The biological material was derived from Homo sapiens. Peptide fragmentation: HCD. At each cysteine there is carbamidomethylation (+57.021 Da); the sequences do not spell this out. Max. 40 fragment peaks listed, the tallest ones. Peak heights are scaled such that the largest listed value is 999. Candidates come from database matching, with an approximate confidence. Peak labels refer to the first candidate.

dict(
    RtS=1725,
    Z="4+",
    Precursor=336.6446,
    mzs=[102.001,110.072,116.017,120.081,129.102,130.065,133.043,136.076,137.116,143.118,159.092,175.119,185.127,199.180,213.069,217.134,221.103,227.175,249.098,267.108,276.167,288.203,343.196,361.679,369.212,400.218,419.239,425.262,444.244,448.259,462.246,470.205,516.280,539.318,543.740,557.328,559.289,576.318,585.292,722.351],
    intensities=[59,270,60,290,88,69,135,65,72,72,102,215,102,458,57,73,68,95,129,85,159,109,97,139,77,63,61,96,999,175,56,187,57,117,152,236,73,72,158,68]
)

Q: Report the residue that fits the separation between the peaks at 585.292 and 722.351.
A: The gap comes to 137.059. The residue that fits is histidine (H), residue mass 137.059.

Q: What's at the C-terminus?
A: Arginine, i.e. R.

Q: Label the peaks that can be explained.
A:
  175.119 y1+
  288.203 y2+
  425.262 y3+
  585.292 y4+
  722.351 y5+
  361.679 y5++
  470.205 y7++
  543.740 y8++
  133.043 a1+
  110.072 immonium H
  120.081 immonium F

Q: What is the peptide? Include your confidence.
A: CPFGCHCHLR (0.99)

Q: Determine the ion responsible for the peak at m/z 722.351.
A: Assignment for m/z 722.351: y5+, i.e. the last 5 residues (HCHLR), charge 1+.

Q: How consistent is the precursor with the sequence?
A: Computed m/z 336.6443, giving +0.8 ppm error.

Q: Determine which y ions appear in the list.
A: y1, y2, y3, y4, y5, y7 and y8.